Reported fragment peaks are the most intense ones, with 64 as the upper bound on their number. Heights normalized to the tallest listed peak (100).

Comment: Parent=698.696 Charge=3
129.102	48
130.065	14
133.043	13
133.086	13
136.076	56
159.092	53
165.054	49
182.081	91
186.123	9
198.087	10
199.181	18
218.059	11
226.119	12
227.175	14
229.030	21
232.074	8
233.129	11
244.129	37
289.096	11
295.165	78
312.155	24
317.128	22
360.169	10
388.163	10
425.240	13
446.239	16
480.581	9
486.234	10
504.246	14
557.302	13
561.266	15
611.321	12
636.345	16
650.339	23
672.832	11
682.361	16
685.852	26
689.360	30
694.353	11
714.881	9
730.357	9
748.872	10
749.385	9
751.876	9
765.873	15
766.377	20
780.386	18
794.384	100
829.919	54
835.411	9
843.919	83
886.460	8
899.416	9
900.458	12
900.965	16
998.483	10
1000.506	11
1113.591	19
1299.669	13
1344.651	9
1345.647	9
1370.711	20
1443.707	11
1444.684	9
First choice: KDPYGKPVDIWAC(+57.02)GVILY
Confidence: low, 50%
Could also be: KDPYGKPVDLWAC(+57.02)GVILY (low, 50%)
Peaks accounted for (first sequence): immonium C(cam) = 133.04 | immonium Y = 136.08 | immonium W = 159.09 | y(1) = 182.08 | int GK = 186.12 | int IL-CO = 199.18 | int C(+57.02)G = 218.06 | b(2)-H2O = 226.12 | int IL = 227.18 | int AC(+57.02) = 232.07 | b(2) = 244.13 | int AC(+57.02)G = 289.10 | y(2) = 295.17 | int PVD = 312.16 | int C(+57.02)GV = 317.13 | int AC(+57.02)GV = 388.16 | int PVDI = 425.24 | int PYGK = 446.24 | b(4)-H2O = 486.23 | b(4) = 504.25 | b(10) 2+ = 557.30 | b(5) = 561.27 | int PVDIW = 611.32 | b(11) 2+ = 650.34 | b(12) 2+ = 685.85 | b(6) = 689.36 | b(13) 2+ = 765.87 | b(13) 2+ isotope = 766.38 | b(14) 2+ = 794.38 | b(15)-NH3 2+ = 835.41 | b(15) 2+ = 843.92 | b(16) 2+ = 900.46 | b(16) 2+ isotope = 900.97 | b(9) = 1000.51 | b(10) = 1113.59 | b(11) = 1299.67 | b(12) = 1370.71

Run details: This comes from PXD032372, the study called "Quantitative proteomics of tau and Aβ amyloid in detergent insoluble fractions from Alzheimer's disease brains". This one is from Homo sapiens. Experimental condition: material: frontal cortex; clinical group: Alzheimer's disease. Protease for the digest: trypsin. Data were collected with HCD fragmentation on Orbitrap Eclipse.